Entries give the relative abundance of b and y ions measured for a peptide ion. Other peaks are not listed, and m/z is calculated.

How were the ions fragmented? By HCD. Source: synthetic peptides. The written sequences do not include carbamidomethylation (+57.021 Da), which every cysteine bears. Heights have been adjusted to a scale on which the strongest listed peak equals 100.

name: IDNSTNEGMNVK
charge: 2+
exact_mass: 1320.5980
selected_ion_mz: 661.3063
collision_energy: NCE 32
MZ: [147.1128, 229.1183, 548.2861, 791.3716, 892.4193, 979.4513, 1093.4943, 1208.5212]
intensity: [19, 53, 48, 43, 62, 81, 100, 75]
ann: ["y1", "b2", "y5", "y7", "y8", "y9", "y10", "y11"]

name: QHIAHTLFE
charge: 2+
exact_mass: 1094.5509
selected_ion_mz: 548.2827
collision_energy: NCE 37
MZ: [148.0604, 266.1248, 295.1288, 344.6799, 379.2088, 450.2459, 587.3049, 688.3525, 801.4366]
intensity: [100, 3, 21, 4, 6, 3, 4, 4, 5]
ann: ["y1", "b2", "y2", "b6++", "b3", "b4", "b5", "b6", "b7"]

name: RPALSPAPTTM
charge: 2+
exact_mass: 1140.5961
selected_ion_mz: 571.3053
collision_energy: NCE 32
MZ: [150.0583, 251.1060, 311.6872, 347.2057, 352.1537, 395.7321, 438.2823, 446.2560, 449.2065, 525.3143, 617.2963, 622.3671, 693.4042, 704.3284, 891.5047, 992.5524]
intensity: [11, 24, 2, 3, 2, 2, 5, 1, 19, 10, 2, 1, 100, 1, 18, 6]
ann: ["y1", "y2", "b6++", "b7++", "y3", "b8++", "b4", "b9++", "y4", "b5", "y6", "b6", "b7", "y7", "b9", "b10"]

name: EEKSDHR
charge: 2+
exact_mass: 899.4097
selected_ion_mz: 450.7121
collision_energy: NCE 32
MZ: [175.1190, 257.6221, 259.0925, 312.1779, 321.6695, 386.1908, 387.1874, 427.2048, 474.2195, 514.2368, 589.2464, 642.3318, 726.3053, 771.3744]
intensity: [22, 1, 2, 100, 11, 4, 1, 7, 1, 34, 5, 16, 2, 1]
ann: ["y1", "y4++", "b2", "y2", "y5++", "y6++", "b3", "y3", "b4", "y4", "b5", "y5", "b6", "y6"]

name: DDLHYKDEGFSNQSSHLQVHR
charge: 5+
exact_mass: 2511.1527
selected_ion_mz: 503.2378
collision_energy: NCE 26
MZ: [175.1190, 231.0612, 263.8208, 312.1779, 326.6981, 364.5284, 395.2275, 411.2463, 438.7436, 474.5371, 481.2041, 482.2596, 508.7196, 517.2233, 537.2303, 539.3049, 546.2889, 603.3104, 610.7646, 652.3889, 654.2806, 711.3021]
intensity: [9, 6, 3, 9, 4, 5, 18, 8, 34, 4, 6, 100, 4, 3, 7, 7, 16, 11, 23, 10, 16, 11]
ann: ["y1", "b2", "y6+++", "y2", "y5++", "y9+++", "y6++", "y3", "y7++", "b12+++", "b4", "y8++", "b8++", "b13+++", "b9++", "y4", "y9++", "y10++", "b10++", "y5", "b11++", "b12++"]

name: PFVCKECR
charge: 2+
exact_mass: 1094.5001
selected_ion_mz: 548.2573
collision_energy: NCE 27
MZ: [175.1190, 245.1284, 335.1496, 344.1969, 376.6625, 426.1967, 464.1922, 499.7310, 504.2275, 592.2872, 632.3225, 752.3178, 761.3651, 851.3862, 998.4547]
intensity: [11, 69, 30, 17, 6, 25, 16, 55, 9, 18, 11, 74, 8, 100, 20]
ann: ["y1", "b2", "y2", "b3", "y5++", "y6++", "y3", "y7++", "b4", "y4", "b5", "y5", "b6", "y6", "y7"]

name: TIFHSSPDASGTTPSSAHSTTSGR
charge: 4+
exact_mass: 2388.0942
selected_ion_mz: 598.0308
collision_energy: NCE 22
MZ: [215.1390, 363.1758, 373.1830, 385.6952, 396.8583, 420.2201, 430.5409, 443.2087, 449.5480, 452.2176, 478.5587, 478.7273, 495.7336, 502.2377, 521.2678, 522.2433, 544.2599, 550.7540, 572.9310, 586.2984, 594.7838, 601.2778, 608.2998, 645.3077, 651.8017, 673.3304, 673.8184, 700.3281, 717.3344, 719.9943, 725.6614, 743.8441, 745.3588, 752.8530, 810.3665, 885.4101, 956.4472, 1043.4792, 1100.5007, 1201.5483]
intensity: [5, 9, 1, 1, 5, 1, 1, 9, 1, 1, 6, 22, 3, 3, 1, 14, 100, 4, 6, 3, 38, 8, 2, 22, 3, 6, 55, 1, 25, 5, 8, 2, 2, 5, 2, 10, 12, 3, 2, 1]
ann: ["b2", "y11+++", "y7++", "b7++", "y12+++", "y4", "y13+++", "b8++", "y14+++", "y9++", "y15+++", "b9++", "y10++", "y16+++", "y5", "b10++", "y11++", "b11++", "y18+++", "b5", "y12++", "b12++", "y6", "y13++", "b13++", "b6", "y14++", "b14++", "y15++", "b22+++", "y22+++", "b15++", "y7", "y16++", "y17++", "b8", "b9", "b10", "b11", "b12"]

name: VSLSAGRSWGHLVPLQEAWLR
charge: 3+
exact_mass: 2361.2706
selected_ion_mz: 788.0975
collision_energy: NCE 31
MZ: [175.1190, 187.1077, 288.2030, 458.2560, 458.2609, 501.2618, 506.7823, 545.3195, 569.7913, 626.3333, 674.3621, 675.8675, 724.3939, 802.4206, 909.4865, 915.5047, 944.4948, 953.0157, 988.5343, 1001.5163, 1012.5574, 1032.0503, 1088.5924, 1111.6259, 1132.1084, 1138.5752, 1224.7100, 1251.6593, 1350.7277]
intensity: [15, 6, 2, 2, 2, 2, 12, 6, 66, 32, 7, 11, 2, 13, 3, 10, 3, 3, 5, 22, 100, 11, 5, 15, 7, 9, 7, 3, 6]
ann: ["y1", "b2", "y2", "y7++", "b5", "b10++", "y8++", "y4", "b11++", "b12++", "y5", "b13++", "b14++", "y6", "b17++", "y7", "b9", "y16++", "y17++", "b10", "y8", "y18++", "y19++", "y9", "y20++", "b11", "y10", "b12", "b13"]

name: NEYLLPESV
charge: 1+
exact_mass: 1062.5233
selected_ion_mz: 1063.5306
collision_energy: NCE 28
MZ: [205.1183, 244.0928, 334.1609, 407.1561, 431.2137, 520.2402, 544.2977, 633.3243, 657.3818, 730.3770, 820.4451, 946.4517]
intensity: [2, 23, 3, 100, 99, 81, 24, 21, 1, 1, 1, 1]
ann: ["y2", "b2", "y3", "b3", "y4", "b4", "y5", "b5", "y6", "b6", "y7", "b8"]